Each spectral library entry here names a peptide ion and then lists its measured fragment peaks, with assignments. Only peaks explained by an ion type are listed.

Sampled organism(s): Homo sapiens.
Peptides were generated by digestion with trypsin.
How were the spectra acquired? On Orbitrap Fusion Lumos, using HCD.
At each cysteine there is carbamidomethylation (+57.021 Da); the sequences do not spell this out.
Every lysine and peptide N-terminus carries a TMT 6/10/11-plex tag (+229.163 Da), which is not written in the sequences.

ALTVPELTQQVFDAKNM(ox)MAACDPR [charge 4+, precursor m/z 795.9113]
```text
120.08 (6) (Imm-F)
175.12 (9) (y1)
199.11 (5) (internal PE-CO)
227.10 (12) (internal PE)
230.11 (4) (internal TQ)
230.17 (11) (cleaved tag)
255.14 (5) (y2-NH3)
257.12 (3) (internal QQ)
272.17 (100) (y2)
301.21 (4) (b1)
340.19 (3) (internal PEL)
358.17 (2) (internal TQQ)
414.29 (5) (b2)
497.33 (4) (b3-H2O)
515.34 (22) (b3)
586.41 (4) (a4)
596.40 (10) (b4-H2O)
614.41 (50) (b4)
723.37 (4) (y11-CH4SO^2+)
755.36 (3) (y11^2+)
812.50 (2) (a6)
820.34 (2) (y7)
840.50 (29) (b6)
854.41 (7) (y13-CH4SO^2+)
886.41 (11) (y13^2+)
903.94 (5) (y14-CH4SO^2+)
935.94 (5) (y14^2+)
953.58 (10) (b7)
999.98 (3) (y15^2+)
1017.42 (3) (y9-CH4SO)
1036.62 (3) (b8-H2O)
1054.62 (5) (b8)
```
Confidence: high, 90%
Other possibilities: ALTVPELTQQVFDAKNMM(ox)AACDPR, very low, 10%